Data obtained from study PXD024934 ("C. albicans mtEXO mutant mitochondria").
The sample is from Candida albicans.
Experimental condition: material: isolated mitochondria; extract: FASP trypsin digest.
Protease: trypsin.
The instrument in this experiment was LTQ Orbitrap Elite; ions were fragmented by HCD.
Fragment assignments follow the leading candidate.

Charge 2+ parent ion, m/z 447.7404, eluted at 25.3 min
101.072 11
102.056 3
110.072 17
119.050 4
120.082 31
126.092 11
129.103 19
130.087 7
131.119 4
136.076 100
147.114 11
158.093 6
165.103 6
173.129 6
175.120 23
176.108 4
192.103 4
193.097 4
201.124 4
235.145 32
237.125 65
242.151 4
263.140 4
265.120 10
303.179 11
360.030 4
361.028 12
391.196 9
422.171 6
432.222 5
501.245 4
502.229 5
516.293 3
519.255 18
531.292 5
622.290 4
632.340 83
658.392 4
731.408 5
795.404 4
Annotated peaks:
101.072  imm Q
102.056  imm E
136.076  imm Y
158.093  y1-NH3
173.129  internal VT-CO
175.120  y1
201.124  internal VT
235.145  a2
263.140  b2
303.179  y2
432.222  y3
531.292  y4
632.340  y5
731.408  y6
Leading candidate: YVTVEQR
Match confidence: 99%
Next best: none found
Calculated mass: 893.4607 Da
Precursor mass error: +6.2 ppm
Cleavages seen: 6 of 6
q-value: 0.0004
Organism: Candida albicans